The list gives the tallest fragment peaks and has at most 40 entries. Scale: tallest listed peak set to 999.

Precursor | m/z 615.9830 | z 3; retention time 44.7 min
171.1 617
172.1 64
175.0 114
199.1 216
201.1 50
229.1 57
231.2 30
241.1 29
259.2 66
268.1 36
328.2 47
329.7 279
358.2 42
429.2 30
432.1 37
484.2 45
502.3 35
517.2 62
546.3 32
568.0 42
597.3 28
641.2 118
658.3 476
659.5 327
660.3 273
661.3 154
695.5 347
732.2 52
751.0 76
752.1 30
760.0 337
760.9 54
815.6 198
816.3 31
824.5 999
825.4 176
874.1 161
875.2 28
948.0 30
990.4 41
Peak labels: [(171.1, "a2"), (175.0, "y1"), (199.1, "b2"), (328.2, "b3"), (329.7, "y5^2+"), (429.2, "a4"), (432.1, "y3"), (517.2, "y8^2+"), (568.0, "y9^2+"), (597.3, "a6"), (641.2, "y5-17"), (658.3, "y5"), (695.5, "y12^2+"), (751.0, "y13-18^2+"), (760.0, "y13^2+"), (815.6, "y14-18^2+"), (824.5, "y14^2+"), (874.1, "y15^2+")]
Potential peptides:
1) VVEEAPSTFLDPETRR (very high)
Molecular formula: C80H128N22O28
Monoisotopic mass: 1844.9268 Da
Precursor error: +0.2 ppm
Cleavages seen: 9 of 15
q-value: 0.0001
Source protein: Propionyl-CoA carboxylase alpha chain, mitochondrial (pcca.L, A0A1L8HH71)
Position in protein: 295-310
Neutral mass: 1844.927 Da

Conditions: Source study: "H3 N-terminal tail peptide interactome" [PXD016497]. This sample is of Xenopus laevis origin. The study asks why the histone variant H3.3, and in particular its serine 31, is required for Xenopus gastrulation. Biotinylated H3.3 N-terminal tail peptides (wild type, S31A, phospho-mimic S31D) were used as baits in pull-downs from interphase or mitotic Xenopus egg extracts to identify proteins attracted or repelled by the S31 change. Sample details: material: egg extract; extract: biotinylated H3.3 N-terminal tail peptide pull-down, streptavidin beads. Protease for the digest: trypsin. Run on Orbitrap Fusion, fragmented with HCD. The fragment scans are low resolution (about ±0.5 m/z).